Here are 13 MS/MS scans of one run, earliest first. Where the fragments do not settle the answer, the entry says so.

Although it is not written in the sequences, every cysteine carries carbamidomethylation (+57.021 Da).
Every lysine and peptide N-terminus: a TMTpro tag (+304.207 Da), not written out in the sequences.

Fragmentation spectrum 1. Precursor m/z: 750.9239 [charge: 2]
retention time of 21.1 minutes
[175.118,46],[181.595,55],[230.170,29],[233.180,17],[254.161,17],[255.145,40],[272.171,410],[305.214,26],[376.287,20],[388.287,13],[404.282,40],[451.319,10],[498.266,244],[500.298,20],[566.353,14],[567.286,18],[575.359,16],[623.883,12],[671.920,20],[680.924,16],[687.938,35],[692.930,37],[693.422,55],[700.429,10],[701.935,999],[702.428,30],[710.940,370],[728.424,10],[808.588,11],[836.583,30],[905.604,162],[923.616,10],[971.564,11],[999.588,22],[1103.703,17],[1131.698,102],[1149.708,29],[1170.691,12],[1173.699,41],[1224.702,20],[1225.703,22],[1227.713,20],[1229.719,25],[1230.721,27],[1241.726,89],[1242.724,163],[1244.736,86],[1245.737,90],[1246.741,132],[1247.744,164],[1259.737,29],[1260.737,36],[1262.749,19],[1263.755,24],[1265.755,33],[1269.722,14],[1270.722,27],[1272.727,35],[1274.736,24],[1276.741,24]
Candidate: VKS[Phospho]PEPR - 99%
Assigned peaks:
175.118 y1
254.161 y2-H2O
255.145 y2-NH3
272.171 y2
305.214 cleaved tag
376.287 a1
404.282 b1
498.266 y4
500.298 y6-H3PO4++
566.353 b5-H3PO4++
567.286 y5-H3PO4
701.935 prec-H3PO4++
808.588 a2
836.583 b2
905.604 b3-H3PO4
999.588 y6-H3PO4
1131.698 b5-H3PO4

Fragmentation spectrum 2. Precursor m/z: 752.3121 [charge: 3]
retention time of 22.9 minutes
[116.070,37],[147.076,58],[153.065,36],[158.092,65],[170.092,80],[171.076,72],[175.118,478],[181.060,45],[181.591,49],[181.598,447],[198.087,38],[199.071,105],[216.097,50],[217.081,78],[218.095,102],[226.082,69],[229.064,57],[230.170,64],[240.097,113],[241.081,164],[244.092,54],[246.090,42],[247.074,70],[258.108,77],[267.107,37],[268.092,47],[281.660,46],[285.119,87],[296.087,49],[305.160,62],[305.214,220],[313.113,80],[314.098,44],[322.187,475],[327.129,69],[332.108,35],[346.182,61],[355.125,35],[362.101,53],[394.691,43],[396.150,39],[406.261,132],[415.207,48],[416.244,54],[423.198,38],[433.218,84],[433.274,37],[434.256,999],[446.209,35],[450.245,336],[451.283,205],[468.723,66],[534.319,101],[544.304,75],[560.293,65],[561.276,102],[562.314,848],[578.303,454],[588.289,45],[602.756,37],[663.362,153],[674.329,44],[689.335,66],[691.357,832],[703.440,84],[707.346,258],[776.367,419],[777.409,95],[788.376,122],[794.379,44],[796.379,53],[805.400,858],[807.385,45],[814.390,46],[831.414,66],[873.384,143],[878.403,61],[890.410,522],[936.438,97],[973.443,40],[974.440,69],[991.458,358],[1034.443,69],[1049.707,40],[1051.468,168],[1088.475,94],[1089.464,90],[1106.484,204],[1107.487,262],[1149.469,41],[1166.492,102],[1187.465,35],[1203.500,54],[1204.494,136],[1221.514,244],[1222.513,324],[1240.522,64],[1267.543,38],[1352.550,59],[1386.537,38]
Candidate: EQENMDDTNS[Phospho]EQQFR - 99%
Assigned peaks:
158.092 y1-NH3
175.118 y1
198.087 internal TN-H2O
199.071 internal DT-H2O
216.097 internal TN
217.081 internal DT
218.095 internal NM-CO
226.082 internal EN-H2O
240.097 internal QE-H2O
244.092 internal EN
246.090 internal NM
247.074 internal MD
258.108 internal QE
305.160 y2-NH3
305.214 cleaved tag
314.098 internal DDT-H2O
322.187 y2
332.108 internal DDT
362.101 internal MDD
406.261 a1
433.218 y3-NH3
434.256 b1
450.245 y3
534.319 a2
544.304 b2-H2O
560.293 y4-H2O
561.276 y4-NH3
562.314 b2
578.303 y4
663.362 a3
674.329 b3-NH3
689.335 y5-H2O
691.357 b3
707.346 y5
776.367 y6-H3PO4
777.409 a4
788.376 b4-NH3
805.400 b4
890.410 y7-H3PO4
936.438 b5
991.458 y8-H3PO4
1034.443 b6-NH3
1051.468 b6
1106.484 y9-H3PO4
1107.487 y9-H3PO4 iso1
1149.469 b7-NH3
1166.492 b7
1221.514 y10-H3PO4
1222.513 y10-H3PO4 iso1
1267.543 b8
1352.550 y11-H3PO4

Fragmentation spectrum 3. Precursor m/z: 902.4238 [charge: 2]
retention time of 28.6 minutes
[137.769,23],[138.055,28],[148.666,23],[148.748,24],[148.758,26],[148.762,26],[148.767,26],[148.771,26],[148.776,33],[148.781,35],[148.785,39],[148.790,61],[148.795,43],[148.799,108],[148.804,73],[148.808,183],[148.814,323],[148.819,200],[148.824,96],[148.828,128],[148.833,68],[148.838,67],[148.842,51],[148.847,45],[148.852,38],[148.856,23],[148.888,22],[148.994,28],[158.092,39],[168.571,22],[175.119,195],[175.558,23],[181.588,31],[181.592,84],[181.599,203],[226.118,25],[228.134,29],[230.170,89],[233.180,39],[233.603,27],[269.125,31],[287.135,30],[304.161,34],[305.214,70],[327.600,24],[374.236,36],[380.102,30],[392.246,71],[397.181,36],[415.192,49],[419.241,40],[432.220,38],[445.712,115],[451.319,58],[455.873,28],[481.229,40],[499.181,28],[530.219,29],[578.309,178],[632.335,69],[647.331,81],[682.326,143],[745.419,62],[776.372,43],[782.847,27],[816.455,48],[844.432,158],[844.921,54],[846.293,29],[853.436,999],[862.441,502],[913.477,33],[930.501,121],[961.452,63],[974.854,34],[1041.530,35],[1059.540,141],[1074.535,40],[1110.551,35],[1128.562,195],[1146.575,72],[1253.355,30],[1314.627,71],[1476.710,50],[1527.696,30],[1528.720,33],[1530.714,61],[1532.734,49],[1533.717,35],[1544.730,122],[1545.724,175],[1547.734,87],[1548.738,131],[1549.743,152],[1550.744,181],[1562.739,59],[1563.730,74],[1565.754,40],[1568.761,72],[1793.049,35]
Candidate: SADS[Phospho]ENALTVQER - 99%
Assigned peaks:
158.092 y1-NH3
175.119 y1
287.135 y2-NH3
304.161 y2
305.214 cleaved tag
392.246 b1
415.192 y3-NH3
432.220 y3
578.309 b3
632.335 y5
647.331 b4-H3PO4
745.419 y6
776.372 b5-H3PO4
816.455 y7
853.436 prec-H3PO4++
913.477 y8-NH3
930.501 y8
961.452 b7-H3PO4
1041.530 y9-H2O
1059.540 y9
1074.535 b8-H3PO4
1128.562 y10-H3PO4
1314.627 y12-H3PO4

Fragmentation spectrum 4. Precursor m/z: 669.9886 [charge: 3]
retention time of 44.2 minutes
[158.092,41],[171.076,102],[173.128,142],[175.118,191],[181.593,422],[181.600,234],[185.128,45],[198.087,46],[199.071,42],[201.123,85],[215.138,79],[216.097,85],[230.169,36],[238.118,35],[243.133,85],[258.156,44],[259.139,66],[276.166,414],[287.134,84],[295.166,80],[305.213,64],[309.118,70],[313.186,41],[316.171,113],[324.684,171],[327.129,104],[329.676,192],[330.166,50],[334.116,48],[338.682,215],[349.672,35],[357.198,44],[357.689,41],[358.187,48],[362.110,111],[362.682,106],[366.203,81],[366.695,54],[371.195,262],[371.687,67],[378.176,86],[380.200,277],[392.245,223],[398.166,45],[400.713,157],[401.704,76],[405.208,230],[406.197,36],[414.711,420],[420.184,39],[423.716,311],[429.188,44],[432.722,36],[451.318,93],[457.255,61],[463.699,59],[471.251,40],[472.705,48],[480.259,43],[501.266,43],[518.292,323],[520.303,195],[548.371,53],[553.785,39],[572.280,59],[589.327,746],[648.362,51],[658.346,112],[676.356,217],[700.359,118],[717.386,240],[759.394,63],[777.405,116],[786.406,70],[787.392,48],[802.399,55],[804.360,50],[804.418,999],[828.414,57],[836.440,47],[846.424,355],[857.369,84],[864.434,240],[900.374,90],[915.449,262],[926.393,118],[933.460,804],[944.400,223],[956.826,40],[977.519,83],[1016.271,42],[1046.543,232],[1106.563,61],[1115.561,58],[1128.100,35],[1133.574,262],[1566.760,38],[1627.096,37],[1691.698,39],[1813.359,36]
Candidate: SQS[Phospho]STSLESQALETR - 80%; alternatively SQSS[Phospho]TSLESQALETR - 20%
Assigned peaks (first sequence):
158.092 y1-NH3
173.128 internal SL-CO
175.118 y1
185.128 internal AL
198.087 internal SQ-H2O
201.123 internal SL
215.138 internal LE-CO
216.097 internal SQ
243.133 internal LE
258.156 y2-H2O
259.139 y2-NH3
276.166 y2
287.134 internal SQA
295.166 y5++
305.213 cleaved tag
313.186 internal QAL
330.166 internal SLE
392.245 b1
405.208 y3
501.266 y4-NH3
518.292 y4
520.303 b2
589.327 y5
676.356 b4-H3PO4
700.359 y6-NH3
717.386 y6
777.405 b5-H3PO4
786.406 y7-H2O
787.392 y7-NH3
804.418 y7
857.369 b5-H2O
864.434 b6-H3PO4
915.449 y8-H2O
933.460 y8
944.400 b6-H2O
977.519 b7-H3PO4
1046.543 y9
1106.563 b8-H3PO4
1115.561 y10-H2O
1133.574 y10

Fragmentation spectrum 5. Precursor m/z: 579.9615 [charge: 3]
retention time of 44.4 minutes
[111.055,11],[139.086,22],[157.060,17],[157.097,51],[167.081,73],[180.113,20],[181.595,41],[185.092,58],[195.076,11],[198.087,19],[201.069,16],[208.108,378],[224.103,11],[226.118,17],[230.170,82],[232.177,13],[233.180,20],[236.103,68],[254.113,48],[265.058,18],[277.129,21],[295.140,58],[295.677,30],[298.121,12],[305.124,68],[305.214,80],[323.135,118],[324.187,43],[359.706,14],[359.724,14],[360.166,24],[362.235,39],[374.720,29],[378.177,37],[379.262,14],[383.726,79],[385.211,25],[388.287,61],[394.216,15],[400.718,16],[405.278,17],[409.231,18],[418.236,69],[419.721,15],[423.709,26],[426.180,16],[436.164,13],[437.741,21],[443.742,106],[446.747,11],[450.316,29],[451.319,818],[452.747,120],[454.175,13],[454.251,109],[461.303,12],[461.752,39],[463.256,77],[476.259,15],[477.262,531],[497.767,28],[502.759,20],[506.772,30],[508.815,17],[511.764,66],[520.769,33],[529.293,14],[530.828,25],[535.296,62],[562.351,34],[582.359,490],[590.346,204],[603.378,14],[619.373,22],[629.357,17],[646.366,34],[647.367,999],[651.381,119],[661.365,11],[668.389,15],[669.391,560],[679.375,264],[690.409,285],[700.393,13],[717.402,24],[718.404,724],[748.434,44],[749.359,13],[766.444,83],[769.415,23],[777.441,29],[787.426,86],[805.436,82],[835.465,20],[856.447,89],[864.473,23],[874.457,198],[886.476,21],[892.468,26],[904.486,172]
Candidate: GDLGASS[Phospho]PSMK - 75%; alternatively GDLGASSPS[Phospho]MK - 20%
Assigned peaks (first sequence):
157.097 internal PS-CO
167.081 internal PS-H2O
185.092 internal PS
265.058 internal S[Phospho]P
305.214 cleaved tag
362.235 b1
374.720 y4-H2O++
383.726 y4++
418.236 y5-H3PO4++
451.319 y1
461.752 y6-H3PO4++
477.262 b2
562.351 a3
582.359 y2
590.346 b3
619.373 a4
629.357 b4-H2O
647.367 b4
651.381 y3-H2O
669.391 y3
690.409 a5
700.393 b5-H2O
718.404 b5
748.434 y4-H2O
766.444 y4
777.441 a6
787.426 b6-H2O
805.436 b6
835.465 y5-H3PO4
874.457 b7-H3PO4

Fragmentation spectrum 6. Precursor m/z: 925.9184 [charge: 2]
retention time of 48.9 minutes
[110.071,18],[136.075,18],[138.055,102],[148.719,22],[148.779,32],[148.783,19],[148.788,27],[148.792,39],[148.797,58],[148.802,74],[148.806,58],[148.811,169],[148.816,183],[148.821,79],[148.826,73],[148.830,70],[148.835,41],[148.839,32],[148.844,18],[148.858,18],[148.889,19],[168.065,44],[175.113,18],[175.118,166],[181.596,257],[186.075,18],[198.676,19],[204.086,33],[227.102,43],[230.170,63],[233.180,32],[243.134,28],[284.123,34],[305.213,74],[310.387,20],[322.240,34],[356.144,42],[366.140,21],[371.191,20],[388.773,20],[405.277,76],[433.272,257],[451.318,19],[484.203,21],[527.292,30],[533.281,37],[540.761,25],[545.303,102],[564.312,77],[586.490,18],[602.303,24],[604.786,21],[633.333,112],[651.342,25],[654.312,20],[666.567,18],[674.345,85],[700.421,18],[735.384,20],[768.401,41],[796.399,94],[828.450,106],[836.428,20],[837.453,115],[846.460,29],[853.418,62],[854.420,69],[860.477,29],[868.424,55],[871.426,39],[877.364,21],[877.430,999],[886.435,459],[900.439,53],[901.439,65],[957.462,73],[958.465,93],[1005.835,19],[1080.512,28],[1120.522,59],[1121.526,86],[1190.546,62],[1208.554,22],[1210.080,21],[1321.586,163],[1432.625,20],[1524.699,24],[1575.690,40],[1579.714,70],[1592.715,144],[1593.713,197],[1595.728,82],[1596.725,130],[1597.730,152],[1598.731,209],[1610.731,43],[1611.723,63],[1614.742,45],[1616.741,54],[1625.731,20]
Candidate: QMS[Phospho]YGPEEQLER - 99%
Assigned peaks:
136.075 imm Y
175.118 y1
305.213 cleaved tag
405.277 a1
433.272 b1
527.292 y4-H2O
545.303 y4
564.312 b2
633.333 b3-H3PO4
674.345 y5
796.399 b4-H3PO4
853.418 b5-H3PO4
900.439 y7
957.462 y8
1120.522 y9
1208.554 b8-H3PO4

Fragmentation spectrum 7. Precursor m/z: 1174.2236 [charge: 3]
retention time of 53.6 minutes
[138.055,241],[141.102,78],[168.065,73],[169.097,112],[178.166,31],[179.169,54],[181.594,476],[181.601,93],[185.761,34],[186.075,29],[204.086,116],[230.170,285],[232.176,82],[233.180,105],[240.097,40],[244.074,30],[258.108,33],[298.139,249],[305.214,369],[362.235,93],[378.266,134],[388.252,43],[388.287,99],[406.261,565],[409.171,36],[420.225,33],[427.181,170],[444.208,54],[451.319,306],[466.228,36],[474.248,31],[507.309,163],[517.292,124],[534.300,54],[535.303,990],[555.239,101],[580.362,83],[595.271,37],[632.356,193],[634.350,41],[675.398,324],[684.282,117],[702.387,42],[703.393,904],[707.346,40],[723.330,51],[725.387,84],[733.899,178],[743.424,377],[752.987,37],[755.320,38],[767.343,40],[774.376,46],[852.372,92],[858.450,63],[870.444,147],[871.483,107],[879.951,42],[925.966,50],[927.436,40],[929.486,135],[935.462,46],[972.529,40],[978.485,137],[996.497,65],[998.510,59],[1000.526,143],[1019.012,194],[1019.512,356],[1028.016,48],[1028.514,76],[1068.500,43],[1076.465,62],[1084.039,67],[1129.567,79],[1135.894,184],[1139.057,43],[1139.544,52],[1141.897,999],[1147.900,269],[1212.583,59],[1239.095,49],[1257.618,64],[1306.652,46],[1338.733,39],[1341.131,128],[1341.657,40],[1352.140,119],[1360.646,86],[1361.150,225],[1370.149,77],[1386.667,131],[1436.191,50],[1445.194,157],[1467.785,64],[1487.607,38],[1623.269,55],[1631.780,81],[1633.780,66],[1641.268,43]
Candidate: TEPAPAEEQEPAEGTDQARLS[Phospho]ADYEK - 98%
Assigned peaks:
240.097 internal AEG-H2O
258.108 internal AEG
298.139 internal EPA
305.214 cleaved tag
378.266 a1
406.261 b1
427.181 internal PAEE
451.319 y1
466.228 internal PAPAE
507.309 a2
517.292 b2-H2O
535.303 b2
555.239 internal PAEEQ
580.362 y2
595.271 internal PAPAEE
632.356 b3
634.350 y8-H3PO4++
675.398 a4
684.282 internal PAEEQE
703.393 b4
733.899 y10-H3PO4++
743.424 y3
774.376 y10-NH3++
858.450 y4
870.444 y13-H3PO4++
871.483 b6
929.486 y5
972.529 a7
998.510 y6-H3PO4
1000.526 b7
1019.012 y16-H3PO4++
1019.512 y16-H3PO4++ iso1
1129.567 b8
1257.618 b9
1338.733 y9-H3PO4
1360.646 y22-H3PO4++
1361.150 y22-H3PO4++ iso1
1386.667 b10

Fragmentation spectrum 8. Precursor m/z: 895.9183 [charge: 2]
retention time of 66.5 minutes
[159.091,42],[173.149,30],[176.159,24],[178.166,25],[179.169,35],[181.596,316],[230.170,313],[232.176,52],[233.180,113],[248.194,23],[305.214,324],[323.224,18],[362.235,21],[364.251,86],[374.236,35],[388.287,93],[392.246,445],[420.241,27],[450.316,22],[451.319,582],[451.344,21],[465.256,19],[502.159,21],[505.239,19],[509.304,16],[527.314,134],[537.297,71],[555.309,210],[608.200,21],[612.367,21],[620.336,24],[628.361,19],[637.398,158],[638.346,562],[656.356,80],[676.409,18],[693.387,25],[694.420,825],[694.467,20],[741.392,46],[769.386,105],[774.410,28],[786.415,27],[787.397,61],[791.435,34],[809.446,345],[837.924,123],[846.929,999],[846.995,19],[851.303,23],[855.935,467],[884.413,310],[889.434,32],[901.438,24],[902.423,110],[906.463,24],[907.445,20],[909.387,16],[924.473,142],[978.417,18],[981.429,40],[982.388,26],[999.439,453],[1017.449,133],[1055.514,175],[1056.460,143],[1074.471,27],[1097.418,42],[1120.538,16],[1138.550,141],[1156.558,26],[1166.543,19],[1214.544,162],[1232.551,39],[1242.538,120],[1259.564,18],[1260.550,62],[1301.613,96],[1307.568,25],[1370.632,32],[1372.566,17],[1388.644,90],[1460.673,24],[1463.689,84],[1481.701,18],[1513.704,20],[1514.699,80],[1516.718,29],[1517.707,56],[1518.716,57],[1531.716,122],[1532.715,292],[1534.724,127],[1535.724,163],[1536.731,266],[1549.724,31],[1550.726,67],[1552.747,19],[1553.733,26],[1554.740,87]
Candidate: SYT[Phospho]MDDGWK - 99%
Assigned peaks:
159.091 imm W
305.214 cleaved tag
364.251 a1
392.246 b1
451.319 y1
527.314 a2
537.297 b2-H2O
555.309 b2
637.398 y2
638.346 b3-H3PO4
676.409 y3-H2O
694.420 y3
769.386 b4-H3PO4
791.435 y4-H2O
809.446 y4
846.929 prec-H3PO4++
884.413 b5-H3PO4
906.463 y5-H2O
907.445 y5-NH3
924.473 y5
982.388 b5
999.439 b6-H3PO4
1055.514 y6
1056.460 b7-H3PO4
1097.418 b6
1138.550 y7-H3PO4
1242.538 b8-H3PO4
1301.613 y8-H3PO4

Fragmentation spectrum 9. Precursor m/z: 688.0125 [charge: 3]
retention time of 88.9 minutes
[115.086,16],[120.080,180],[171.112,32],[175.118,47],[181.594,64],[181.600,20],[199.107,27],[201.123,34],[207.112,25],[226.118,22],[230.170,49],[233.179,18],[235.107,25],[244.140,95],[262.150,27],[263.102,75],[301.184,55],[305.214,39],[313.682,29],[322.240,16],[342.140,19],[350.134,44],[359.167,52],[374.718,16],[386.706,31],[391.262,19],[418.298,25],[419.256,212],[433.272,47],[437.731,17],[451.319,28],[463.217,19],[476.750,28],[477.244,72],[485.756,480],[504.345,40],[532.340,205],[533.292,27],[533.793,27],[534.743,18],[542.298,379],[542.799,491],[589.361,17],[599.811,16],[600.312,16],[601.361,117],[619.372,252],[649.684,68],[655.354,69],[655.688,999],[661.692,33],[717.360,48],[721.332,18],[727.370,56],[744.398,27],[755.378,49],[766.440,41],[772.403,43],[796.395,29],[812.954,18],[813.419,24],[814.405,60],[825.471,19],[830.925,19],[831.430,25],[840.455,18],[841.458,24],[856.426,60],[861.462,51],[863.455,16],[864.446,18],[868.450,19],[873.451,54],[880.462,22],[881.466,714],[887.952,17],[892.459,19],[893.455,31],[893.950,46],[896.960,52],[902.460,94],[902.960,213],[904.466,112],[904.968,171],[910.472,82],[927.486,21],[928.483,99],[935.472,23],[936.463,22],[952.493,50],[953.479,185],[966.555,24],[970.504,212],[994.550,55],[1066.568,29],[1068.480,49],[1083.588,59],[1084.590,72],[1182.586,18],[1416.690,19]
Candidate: NLSFDIPTGSLRDS[Phospho]R - 85%; alternatively NLSFDIPTGS[Phospho]LRDSR - 15%
Assigned peaks (first sequence):
120.080 imm F
171.112 internal PT-CO
175.118 y1
199.107 internal PT
201.123 internal LS
207.112 internal SF-CO
235.107 internal SF
244.140 y2-H3PO4
263.102 internal FD
305.214 cleaved tag
350.134 internal SFD
359.167 y3-H3PO4
386.706 y7-H3PO4++
391.262 a1
419.256 b1
463.217 internal LSFD
485.756 y9-H3PO4++
504.345 a2
532.340 b2
534.743 y9++
542.298 y10-H3PO4++
542.799 y10-H3PO4++ iso1
599.811 y11-H3PO4++
600.312 y11-H3PO4++ iso1
601.361 b3-H2O
619.372 b3
655.354 prec-H3PO4+++
766.440 b4
772.403 y7-H3PO4
863.455 b5-H2O
864.446 b5-NH3
873.451 y8-H3PO4
881.466 b5
966.555 a6
970.504 y9-H3PO4
994.550 b6
1068.480 y9
1083.588 y10-H3PO4
1084.590 y10-H3PO4 iso1

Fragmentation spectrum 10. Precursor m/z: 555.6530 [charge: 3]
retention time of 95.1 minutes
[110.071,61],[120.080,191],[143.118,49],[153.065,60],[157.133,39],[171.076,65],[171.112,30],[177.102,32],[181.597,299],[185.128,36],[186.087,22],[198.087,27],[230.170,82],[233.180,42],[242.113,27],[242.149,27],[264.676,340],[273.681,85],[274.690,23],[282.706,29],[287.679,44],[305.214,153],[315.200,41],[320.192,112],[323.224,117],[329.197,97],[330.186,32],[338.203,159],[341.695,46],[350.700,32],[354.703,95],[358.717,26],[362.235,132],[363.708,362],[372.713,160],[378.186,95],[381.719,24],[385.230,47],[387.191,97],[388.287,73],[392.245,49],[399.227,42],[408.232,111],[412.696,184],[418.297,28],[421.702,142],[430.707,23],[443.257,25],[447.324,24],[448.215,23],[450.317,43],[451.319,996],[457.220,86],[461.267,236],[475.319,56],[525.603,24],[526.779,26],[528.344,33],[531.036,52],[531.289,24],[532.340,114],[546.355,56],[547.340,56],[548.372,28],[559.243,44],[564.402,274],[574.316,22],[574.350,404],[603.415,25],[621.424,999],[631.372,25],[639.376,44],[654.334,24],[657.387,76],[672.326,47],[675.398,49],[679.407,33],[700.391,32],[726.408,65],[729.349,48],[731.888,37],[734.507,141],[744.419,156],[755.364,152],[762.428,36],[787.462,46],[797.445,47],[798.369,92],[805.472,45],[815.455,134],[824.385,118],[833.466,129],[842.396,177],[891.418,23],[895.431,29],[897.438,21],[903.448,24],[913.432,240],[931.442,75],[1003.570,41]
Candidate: SS[Phospho]ITSALGLK - 95%
Assigned peaks:
143.118 internal LG-CO
157.133 internal AL-CO
171.112 internal LG
185.128 internal AL
242.149 internal ALG
282.706 y2++
305.214 cleaved tag
392.245 b1
451.319 y1
461.267 b2-H3PO4
559.243 b2
564.402 y2
574.350 b3-H3PO4
603.415 y3-H2O
621.424 y3
672.326 b3
675.398 b4-H3PO4
734.507 y4
755.364 b4-H2O
762.428 b5-H3PO4
833.466 b6-H3PO4
842.396 b5-H2O
903.448 a6
913.432 b6-H2O
931.442 b6
1003.570 b8-H3PO4

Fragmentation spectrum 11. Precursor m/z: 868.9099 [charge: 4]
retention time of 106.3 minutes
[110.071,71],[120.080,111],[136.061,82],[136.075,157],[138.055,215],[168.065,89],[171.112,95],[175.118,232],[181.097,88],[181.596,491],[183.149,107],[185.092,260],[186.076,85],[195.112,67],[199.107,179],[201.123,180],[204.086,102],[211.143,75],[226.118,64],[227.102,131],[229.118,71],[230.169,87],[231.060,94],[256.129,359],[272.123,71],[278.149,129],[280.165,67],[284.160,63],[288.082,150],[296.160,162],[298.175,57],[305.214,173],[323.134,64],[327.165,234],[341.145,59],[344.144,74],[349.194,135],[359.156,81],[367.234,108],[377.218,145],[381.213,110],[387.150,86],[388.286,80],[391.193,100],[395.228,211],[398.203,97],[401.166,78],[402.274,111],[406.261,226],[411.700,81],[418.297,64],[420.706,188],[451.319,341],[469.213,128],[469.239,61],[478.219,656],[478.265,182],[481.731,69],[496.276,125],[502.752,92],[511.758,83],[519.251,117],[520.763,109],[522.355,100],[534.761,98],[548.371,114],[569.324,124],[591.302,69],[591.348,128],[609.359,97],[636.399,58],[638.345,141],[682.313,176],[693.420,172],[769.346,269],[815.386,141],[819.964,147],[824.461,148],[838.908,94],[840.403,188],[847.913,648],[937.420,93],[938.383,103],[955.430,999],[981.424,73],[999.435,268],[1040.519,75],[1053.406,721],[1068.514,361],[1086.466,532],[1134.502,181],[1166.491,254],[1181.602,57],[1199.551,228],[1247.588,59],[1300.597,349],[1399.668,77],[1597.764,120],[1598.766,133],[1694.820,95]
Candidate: TYS[Phospho]SDDILDDGVLPPTVTLSETSYQSER - 80%; alternatively TYSS[Phospho]DDILDDGVLPPTVTLSETSYQSER - 15%
Assigned peaks (first sequence):
136.075 imm Y
171.112 internal PT-CO
175.118 y1
181.097 internal PT-H2O
183.149 internal LP-CO
195.112 internal PP
199.107 internal PT
201.123 internal TV
211.143 internal LP
229.118 internal DI
231.060 internal DD
272.123 internal DGV
278.149 internal PPT-H2O
280.165 internal PTV-H2O
288.082 internal DDG
296.160 internal PPT
298.175 internal PTV
305.214 cleaved tag
344.144 internal DDI
367.234 internal GVLP
387.150 internal DDGV
391.193 y3
395.228 internal PPTV
401.166 internal LDDG
406.261 b1
496.276 internal PPTVT
519.251 y4
569.324 b2
609.359 internal PPTVTL
638.345 b3-H3PO4
682.313 y5
769.346 y6
838.908 y15-H2O++
840.403 b5-H3PO4
847.913 y15++
938.383 b5
955.430 b6-H3PO4
981.424 y8-H2O
999.435 y8
1053.406 b6
1068.514 b7-H3PO4
1086.466 y9
1166.491 b7
1181.602 b8-H3PO4
1199.551 y10
1300.597 y11
1399.668 y12
1597.764 y14
1598.766 y14 iso1
1694.820 y15

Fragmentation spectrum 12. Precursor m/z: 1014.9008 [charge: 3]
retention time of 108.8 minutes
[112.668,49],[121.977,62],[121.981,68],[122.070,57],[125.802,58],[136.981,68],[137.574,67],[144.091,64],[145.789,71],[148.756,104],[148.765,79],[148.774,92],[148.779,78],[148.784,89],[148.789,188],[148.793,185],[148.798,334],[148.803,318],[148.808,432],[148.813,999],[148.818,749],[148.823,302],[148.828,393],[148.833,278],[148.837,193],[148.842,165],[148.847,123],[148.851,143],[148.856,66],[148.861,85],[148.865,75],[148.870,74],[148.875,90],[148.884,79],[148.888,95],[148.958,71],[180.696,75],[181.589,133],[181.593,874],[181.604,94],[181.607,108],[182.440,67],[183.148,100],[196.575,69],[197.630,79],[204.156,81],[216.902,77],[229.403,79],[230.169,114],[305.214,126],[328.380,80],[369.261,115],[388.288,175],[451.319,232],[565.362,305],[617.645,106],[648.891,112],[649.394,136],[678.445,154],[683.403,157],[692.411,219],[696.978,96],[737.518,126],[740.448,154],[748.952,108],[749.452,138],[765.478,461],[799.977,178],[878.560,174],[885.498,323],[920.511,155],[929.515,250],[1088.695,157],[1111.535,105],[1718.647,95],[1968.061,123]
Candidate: KLS[Phospho]FTESLTGDSPLLSLNK - 45%; alternatively KLSFT[Phospho]ESLTGDSPLLSLNK - 45%; alternatively KLSFTES[Phospho]LTGDSPLLSLNK - 10%
Assigned peaks (first sequence):
305.214 cleaved tag
369.261 b1++
451.319 y1
565.362 y2
648.891 b6-H3PO4++
649.394 b6-H3PO4++ iso1
678.445 y3
692.411 b7-H3PO4++
737.518 b1
748.952 b8-H3PO4++
749.452 b8-H3PO4++ iso1
765.478 y4
878.560 y5
885.498 b11-H3PO4++
1088.695 y7

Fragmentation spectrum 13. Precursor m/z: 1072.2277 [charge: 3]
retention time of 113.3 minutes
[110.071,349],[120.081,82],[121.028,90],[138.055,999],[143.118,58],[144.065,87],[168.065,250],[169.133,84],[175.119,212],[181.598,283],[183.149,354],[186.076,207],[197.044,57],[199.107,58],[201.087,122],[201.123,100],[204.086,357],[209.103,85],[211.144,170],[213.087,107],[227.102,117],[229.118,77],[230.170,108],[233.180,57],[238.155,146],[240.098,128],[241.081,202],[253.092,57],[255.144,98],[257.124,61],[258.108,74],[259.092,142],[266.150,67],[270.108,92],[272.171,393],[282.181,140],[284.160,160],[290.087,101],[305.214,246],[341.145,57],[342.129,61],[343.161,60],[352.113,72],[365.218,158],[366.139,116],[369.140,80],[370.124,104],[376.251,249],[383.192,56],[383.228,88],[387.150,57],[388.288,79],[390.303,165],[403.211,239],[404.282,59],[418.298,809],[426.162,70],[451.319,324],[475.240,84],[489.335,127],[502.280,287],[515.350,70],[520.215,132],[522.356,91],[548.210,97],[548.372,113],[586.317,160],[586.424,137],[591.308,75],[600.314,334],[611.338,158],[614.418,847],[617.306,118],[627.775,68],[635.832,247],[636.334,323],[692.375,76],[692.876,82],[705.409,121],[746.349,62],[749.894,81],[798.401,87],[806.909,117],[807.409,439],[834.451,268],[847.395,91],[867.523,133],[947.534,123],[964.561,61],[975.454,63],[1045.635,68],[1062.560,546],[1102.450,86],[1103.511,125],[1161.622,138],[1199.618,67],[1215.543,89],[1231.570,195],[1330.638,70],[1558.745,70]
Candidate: IPVPSS[Phospho]PVPIATIDLVQQQTEDVMPR - 65%; alternatively IPVPS[Phospho]SPVPIATIDLVQQQTEDVMPR - 30%
Assigned peaks (first sequence):
175.119 y1
255.144 y2-NH3
266.150 internal VPS-H2O
272.171 y2
282.181 internal PIA
284.160 internal VPS
305.214 cleaved tag
383.228 internal PIAT
390.303 a1
403.211 y3
418.298 b1
502.280 y4
515.350 b2
548.210 internal PVPSS[Phospho]
586.424 a3
611.338 internal PIATID
614.418 b3
617.306 y5
746.349 y6
847.395 y7
867.523 b6-H3PO4
975.454 y8
1062.560 b7
1103.511 y9
1161.622 b8
1231.570 y10
1330.638 y11
1558.745 y13

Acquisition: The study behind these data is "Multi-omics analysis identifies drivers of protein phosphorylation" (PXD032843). Organism of origin: Mus musculus. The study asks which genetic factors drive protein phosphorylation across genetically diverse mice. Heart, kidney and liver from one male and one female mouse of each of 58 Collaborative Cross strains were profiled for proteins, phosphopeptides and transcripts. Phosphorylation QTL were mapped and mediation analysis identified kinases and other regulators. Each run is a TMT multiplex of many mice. Experimental condition: strain: Collaborative Cross strains (mixed in multiplex); material: heart; treatment: fasted 6 hours; extract: Fe-NTA phosphopeptide enrichment; multiplexed samples: male and female mice of 58 Collaborative Cross strains plus pooled reference. Proteins were digested with trypsin. Ions fragmented via HCD.